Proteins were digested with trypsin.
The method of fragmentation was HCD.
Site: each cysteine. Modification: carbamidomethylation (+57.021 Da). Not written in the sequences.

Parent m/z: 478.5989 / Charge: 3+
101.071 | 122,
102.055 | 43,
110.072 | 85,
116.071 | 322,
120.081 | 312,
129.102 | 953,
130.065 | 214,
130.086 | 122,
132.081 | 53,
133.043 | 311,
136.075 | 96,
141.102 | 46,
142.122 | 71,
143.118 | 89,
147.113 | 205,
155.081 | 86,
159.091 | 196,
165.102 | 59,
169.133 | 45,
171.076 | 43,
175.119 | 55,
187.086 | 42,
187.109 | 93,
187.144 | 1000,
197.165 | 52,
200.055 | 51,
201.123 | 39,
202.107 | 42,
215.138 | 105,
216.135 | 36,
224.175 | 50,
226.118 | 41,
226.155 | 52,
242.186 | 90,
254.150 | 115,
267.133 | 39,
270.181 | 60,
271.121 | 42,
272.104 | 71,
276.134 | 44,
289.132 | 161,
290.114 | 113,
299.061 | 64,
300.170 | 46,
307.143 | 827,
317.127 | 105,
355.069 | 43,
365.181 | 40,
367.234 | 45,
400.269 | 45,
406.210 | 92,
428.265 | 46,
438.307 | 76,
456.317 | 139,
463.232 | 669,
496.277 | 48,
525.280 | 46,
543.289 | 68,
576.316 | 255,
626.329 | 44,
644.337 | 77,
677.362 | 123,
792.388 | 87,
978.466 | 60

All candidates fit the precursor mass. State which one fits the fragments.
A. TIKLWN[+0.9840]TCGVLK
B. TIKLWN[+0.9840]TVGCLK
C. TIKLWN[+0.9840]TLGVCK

C. The number of matched b and y ions is 8 for A, 8 for B and 11 for C.

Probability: 0.99
Labelled peaks:
* 187.144 = a2
* 129.102 = y1-H2O
* 307.143 = y2
* 463.232 = y4
* 133.043 = C(cam) immonium
* 576.316 = y5
* 147.113 = y1
* 159.091 = W immonium
* 289.132 = y2-H2O
* 456.317 = b4
* 677.362 = y6
* 130.086 = y1-NH3
* 290.114 = y2-NH3
* 215.138 = b2
* 317.127 = int. GVC
* 406.210 = y3
* 242.186 = int. IK
* 792.388 = y7
* 644.337 = b11^2+
* 438.307 = b4-H2O
* 543.289 = int. KLWN[+0.9840]
* 270.181 = int. LGV
* 978.466 = y8
* 300.170 = int. LW
* 428.265 = int. KLW